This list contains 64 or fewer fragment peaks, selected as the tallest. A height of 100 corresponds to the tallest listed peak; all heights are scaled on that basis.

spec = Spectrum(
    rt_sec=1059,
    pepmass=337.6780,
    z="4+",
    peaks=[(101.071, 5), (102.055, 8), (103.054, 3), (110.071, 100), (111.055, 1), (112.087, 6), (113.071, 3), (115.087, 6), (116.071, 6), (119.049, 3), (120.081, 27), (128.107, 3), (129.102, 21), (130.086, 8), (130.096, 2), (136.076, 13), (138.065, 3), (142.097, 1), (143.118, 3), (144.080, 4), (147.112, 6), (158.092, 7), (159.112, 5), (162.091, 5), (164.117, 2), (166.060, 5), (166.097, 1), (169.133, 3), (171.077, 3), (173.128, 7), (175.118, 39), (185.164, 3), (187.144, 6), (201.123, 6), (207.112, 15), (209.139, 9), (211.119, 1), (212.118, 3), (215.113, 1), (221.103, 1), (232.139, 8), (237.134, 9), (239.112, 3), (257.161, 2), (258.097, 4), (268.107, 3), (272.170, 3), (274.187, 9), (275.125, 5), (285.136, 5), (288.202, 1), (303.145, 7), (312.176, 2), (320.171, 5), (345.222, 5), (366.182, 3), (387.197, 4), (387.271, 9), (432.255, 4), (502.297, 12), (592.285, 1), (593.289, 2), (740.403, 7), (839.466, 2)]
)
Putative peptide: SFHHVTHDLVR 99%
Modified residues: none
Elemental formula: C60H90N20O16
Mass error: -1.1 ppm
Bonds covered: 6 of 10
Protein: Transformation/transcription domain-associated protein (TRRAP, Q9Y4A5)
Measured neutral mass: 1346.683 Da
Order not fixed by the main ion series: S1-H4, T6-H7
What each peak is: 175.118: y1 | 274.187: y2 | 387.271: y3 | 502.297: y4 | 740.403: y6 | 839.466: y7 | 158.092: y1-NH3 | 257.161: y2-NH3 | 207.112: a2 | 173.128: int VT-CO | 201.123: int VT | 209.139: int HV-CO | 211.119: int TH-CO | 221.103: int TH-H2O | 237.134: int HV | 239.112: int TH | 275.125: int HH | 285.136: int FH | 110.071: immonium H | 112.087: immonium R-NH3 | 120.081: immonium F

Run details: Origin (species): Homo sapiens. The digest was prepared with trypsin. Instrument: Q Exactive; fragmentation: HCD.